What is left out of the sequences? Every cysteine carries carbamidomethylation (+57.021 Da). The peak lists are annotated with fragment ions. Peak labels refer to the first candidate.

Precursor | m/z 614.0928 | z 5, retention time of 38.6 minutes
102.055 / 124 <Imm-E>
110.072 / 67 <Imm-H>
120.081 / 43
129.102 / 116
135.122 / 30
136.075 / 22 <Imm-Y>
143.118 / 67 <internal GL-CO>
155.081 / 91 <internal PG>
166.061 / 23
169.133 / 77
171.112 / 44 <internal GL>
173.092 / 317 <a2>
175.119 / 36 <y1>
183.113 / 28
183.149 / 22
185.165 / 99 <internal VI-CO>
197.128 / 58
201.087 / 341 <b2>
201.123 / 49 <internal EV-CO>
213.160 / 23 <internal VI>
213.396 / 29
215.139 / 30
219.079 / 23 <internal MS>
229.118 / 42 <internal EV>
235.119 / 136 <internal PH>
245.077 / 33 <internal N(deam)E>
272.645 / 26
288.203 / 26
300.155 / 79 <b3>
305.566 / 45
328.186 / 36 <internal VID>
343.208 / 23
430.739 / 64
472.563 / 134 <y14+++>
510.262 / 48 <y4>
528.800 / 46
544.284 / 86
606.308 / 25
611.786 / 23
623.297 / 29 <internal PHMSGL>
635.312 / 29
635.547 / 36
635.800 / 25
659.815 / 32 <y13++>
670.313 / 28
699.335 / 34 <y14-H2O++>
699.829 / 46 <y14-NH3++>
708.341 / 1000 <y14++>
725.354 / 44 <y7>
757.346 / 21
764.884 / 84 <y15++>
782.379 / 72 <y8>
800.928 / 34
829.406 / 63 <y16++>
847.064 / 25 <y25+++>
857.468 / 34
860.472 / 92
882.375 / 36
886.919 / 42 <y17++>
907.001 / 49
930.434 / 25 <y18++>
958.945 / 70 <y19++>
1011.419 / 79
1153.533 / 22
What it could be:
1. AEVIDPHMSGLGSN(deam)EIPGREGHGGSAYATR - high
PTMs: deamidation on N14 | Chemical formula: C128H200N40O46S | Calculated monoisotopic mass: 3065.4261 Da | Explained intensity: 72% | Bond coverage: 14 of 29 | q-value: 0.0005 | From protein: Matrix extracellular phosphoglycoprotein (Mepe, Q8K4L6) | Species: Mus musculus | Precursor neutral mass: 3065.428 Da

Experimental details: The biological source of the sample is Mus musculus. Conditions of this sample: treatment: pulsed SILAC heavy lysine diet. Digest: trypsin. Fragmentation by HCD.